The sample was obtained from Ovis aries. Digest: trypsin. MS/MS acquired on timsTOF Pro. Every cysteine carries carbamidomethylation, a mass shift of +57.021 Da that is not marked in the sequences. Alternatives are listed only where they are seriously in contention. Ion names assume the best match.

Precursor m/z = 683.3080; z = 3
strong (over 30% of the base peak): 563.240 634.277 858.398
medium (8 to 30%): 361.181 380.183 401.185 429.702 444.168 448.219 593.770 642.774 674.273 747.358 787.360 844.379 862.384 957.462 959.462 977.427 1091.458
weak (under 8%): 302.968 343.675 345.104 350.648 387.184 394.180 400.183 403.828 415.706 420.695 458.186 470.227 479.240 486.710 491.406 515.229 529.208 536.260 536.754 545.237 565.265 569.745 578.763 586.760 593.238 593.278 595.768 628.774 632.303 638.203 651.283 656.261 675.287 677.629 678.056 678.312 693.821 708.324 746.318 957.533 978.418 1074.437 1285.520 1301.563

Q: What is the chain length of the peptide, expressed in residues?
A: 19 amino acid residues.

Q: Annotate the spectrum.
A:
345.104: internal NDD
361.181: y3
394.180: b7^2
400.183: internal AVND
420.695: b8-H2O^2
429.702: b8^2
448.219: y4
458.186: internal NDDL
470.227: b9-H2O^2
479.240: b9^2
536.260: b10^2
545.237: b5
563.240: y5
586.760: y11-H2O^2
593.770: b11^2
595.768: y11^2
634.277: y6
642.774: b12-NH3^2
651.283: b12^2
656.261: b6-H2O
674.273: b6
677.629: precursor-NH3^3
747.358: y7
787.360: b7
844.379: b16^2
858.398: b8
862.384: y8
957.462: b9
977.427: y9
1074.437: y10-NH3
1091.458: y10
1301.563: b12

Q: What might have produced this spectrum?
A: GDRSEELAVNDDLADSDAR [99%]

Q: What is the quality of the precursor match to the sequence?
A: Calculated m/z: 683.3103; error: -3.3 ppm.